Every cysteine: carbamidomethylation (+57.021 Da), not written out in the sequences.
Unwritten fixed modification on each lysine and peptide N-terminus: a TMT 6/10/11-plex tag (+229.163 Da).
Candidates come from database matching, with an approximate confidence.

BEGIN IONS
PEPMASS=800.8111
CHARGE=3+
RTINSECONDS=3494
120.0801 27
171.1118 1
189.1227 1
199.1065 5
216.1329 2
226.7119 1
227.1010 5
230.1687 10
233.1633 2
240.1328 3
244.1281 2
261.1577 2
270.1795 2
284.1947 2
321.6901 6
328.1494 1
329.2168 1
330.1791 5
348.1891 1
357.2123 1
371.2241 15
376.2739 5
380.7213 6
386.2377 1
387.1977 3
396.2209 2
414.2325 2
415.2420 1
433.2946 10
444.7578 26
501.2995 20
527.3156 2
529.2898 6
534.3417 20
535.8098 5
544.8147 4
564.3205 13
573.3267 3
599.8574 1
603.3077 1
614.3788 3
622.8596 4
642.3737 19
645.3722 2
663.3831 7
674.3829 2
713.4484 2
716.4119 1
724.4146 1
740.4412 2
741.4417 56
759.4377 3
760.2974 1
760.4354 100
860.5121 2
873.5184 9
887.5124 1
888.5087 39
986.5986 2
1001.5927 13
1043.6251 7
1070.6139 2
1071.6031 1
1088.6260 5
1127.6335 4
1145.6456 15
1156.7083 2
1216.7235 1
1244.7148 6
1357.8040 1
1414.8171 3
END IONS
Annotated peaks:
376.2739,y1
433.2946,y2
534.3417,y3
663.3831,y4
760.4354,y5
380.7213,y5^2+
873.5184,y6
986.5986,y7
1043.6251,y8
1156.7083,y9
529.2898,b3
642.3737,b4
741.4417,b5
888.5087,b6
1001.5927,b7
1088.6260,b8
1145.6456,b9
1244.7148,b10
1357.8040,b11
1414.8171,b12
645.3722,y4-H2O
724.4146,b5-NH3
1070.6139,b8-H2O
1071.6031,b8-NH3
1127.6335,b9-H2O
501.2995,a3
614.3788,a4
713.4484,a5
860.5121,a6
1216.7235,a10
171.1118,int LG
199.1065,int PE-CO
227.1010,int PE
233.1633,int FL-CO
244.1281,int SGV
261.1577,int FL
270.1795,int GVL
284.1947,int LGL
328.1494,int PET
330.1791,int FLS-H2O
348.1891,int FLS
357.2123,int LSGV
120.0801,F immonium
230.1687,cleaved tag
Best match: ANNLVFLSGVLGLIPETGK
Reliability: 99%
Competing matches: none
Modified residues: only the fixed ones
Molecular formula: C105[13C]8H188N24[15N]2O30
Calculated mass: 2399.4194 Da
Mass error: -3.3 ppm
Matched intensity: 80%
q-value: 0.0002
From protein: Reactive Intermediate Deaminase A, chloroplastic (RIDA, Q94JQ4)
Location: 85-103
Taxon: Arabidopsis thaliana
Order taken from the database: A1-N3

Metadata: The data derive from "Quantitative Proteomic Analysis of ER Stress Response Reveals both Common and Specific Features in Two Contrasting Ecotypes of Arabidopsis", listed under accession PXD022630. The origin of the sample is Arabidopsis thaliana. Sample conditions: material: whole seedlings. Protease for the digest: trypsin. Acquisition: HCD on Q Exactive.